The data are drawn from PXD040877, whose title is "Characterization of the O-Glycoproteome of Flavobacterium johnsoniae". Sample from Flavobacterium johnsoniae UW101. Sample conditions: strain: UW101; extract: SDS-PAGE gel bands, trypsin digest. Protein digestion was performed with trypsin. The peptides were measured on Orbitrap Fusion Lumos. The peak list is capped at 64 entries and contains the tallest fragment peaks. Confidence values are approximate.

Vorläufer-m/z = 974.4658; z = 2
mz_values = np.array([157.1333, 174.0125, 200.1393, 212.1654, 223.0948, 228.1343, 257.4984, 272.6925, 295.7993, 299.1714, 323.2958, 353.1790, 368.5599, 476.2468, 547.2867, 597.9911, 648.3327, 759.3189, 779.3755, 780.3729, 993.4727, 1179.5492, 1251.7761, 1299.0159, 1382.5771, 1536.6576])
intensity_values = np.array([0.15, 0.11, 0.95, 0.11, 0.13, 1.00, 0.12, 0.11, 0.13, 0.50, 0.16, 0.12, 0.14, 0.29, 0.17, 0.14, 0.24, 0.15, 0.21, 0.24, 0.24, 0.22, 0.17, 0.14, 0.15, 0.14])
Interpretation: NIAINDQWDVMTANTNK (prob. 99%)
Modifications: none
Theoretical neutral mass: 1946.9156 Da
Explained intensity: 64%
Bond coverage: 9 of 16
Protein: Uncharacterized protein (Fjoh_0601, A5FMD1)
Location: 1125-1141
Species: Flavobacterium johnsoniae
Precursor neutral mass: 1946.917 Da
Residues whose order the peaks leave open: N1-I2, N5-Q7, D9-V10, N14-K17
Ion assignments: a2 = 200.1393 | b2 = 228.1343 | b3 = 299.1714 | y4 = 476.2468 | y5 = 547.2867 | y6 = 648.3327 | y7 = 779.3755 | y9 = 993.4727 | y10 = 1179.5492 | y13 = 1536.6576